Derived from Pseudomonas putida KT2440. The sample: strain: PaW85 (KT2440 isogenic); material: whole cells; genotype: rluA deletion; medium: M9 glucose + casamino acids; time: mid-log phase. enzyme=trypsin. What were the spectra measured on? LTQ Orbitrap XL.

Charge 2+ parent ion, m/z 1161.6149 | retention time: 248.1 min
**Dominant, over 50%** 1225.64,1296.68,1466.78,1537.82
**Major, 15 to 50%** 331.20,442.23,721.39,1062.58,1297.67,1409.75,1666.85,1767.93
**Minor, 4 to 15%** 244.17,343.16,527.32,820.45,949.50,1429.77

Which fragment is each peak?
y2 +PK 244.17, y3 +S 331.20, y7 721.39, y8 +V 820.45, y9 +E 949.50, y10 +I 1062.58, y11 +Y 1225.64, y12 +A 1296.68, y13 +L 1409.75, y14 +G 1466.78, y15 +A 1537.82, y16 +E 1666.85, y17 +T 1767.93, b4 442.23, internal-NDL 343.16

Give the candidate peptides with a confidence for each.
LVNDLTEAGLAYIEVGSFVSPK 99%